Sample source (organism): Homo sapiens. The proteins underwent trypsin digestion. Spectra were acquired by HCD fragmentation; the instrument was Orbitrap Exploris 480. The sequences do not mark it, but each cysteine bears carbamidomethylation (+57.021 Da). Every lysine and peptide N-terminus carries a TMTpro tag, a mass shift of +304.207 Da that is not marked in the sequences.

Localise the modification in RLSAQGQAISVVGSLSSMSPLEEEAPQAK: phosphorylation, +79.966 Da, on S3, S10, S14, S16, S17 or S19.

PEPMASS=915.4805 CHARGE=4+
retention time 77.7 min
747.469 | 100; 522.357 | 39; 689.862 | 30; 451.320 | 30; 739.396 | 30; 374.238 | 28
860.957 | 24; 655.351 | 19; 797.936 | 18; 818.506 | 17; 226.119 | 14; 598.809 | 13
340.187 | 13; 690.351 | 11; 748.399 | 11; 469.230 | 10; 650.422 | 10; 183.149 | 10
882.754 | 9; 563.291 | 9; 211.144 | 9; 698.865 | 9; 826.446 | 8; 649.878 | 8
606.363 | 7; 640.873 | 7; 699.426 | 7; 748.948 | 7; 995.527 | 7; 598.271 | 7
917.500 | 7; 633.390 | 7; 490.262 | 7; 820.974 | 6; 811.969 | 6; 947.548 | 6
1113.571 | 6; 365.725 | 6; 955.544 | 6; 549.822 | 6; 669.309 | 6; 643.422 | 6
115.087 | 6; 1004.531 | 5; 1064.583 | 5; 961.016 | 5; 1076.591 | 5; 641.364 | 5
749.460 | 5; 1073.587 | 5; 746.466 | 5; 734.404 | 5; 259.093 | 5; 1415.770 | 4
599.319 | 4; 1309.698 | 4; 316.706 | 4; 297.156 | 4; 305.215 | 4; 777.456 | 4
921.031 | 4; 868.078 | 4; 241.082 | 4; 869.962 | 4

Compatible with b7 2+ at 563.291, b8 2+ at 598.809 and b9 2+ at 655.351: S3. Not compatible: S10. Ion(s) b8 2+ at 598.809, b9 2+ at 655.351 and b12 2+ at 797.936: match for S3, no match for S14. The assignment to S3 agrees with b8 2+ at 598.809, b9 2+ at 655.351 and b12 2+ at 797.936, while the assignment to S16 does not. Localized to S3: RLS[Phospho]AQGQAISVVGSLSSMSPLEEEAPQAK.

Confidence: 0.99
Explained peaks:
747.469 y4
522.357 y2
689.862 b10-H2O 2+
451.320 y1
739.396 b11-H2O 2+
374.238 y4 2+
655.351 b9 2+
797.936 b12 2+
818.506 y5
226.119 internal-PQ
598.809 b8 2+
340.187 internal-PLE
690.351 b10-NH3 2+
748.399 b11 2+
469.230 internal-PLEE
650.422 y3
183.149 internal-PL-CO
563.291 b7 2+
211.144 internal-PL
698.865 b10 2+
826.446 b13 2+
649.878 b10-H3PO4 2+
606.363 b9-H3PO4 2+
748.948 b12-H3PO4 2+
598.271 internal-PLEEE
917.500 b15-H2O 2+
633.390 y3-NH3
820.974 b14-H3PO4 2+
947.548 y6
1113.571 b19-H2O 2+
365.725 y4-NH3 2+
549.822 b8-H3PO4 2+
669.309 internal-PLEEEA
643.422 b3-H3PO4
1076.591 y7
1073.587 b19-H3PO4 2+
259.093 internal-EE
1415.770 y10
1309.698 b9
297.156 internal-APQ
305.215 intact tag
777.456 b13-H3PO4 2+
921.031 b16-H3PO4 2+
241.082 internal-EE-H2O
869.962 b14 2+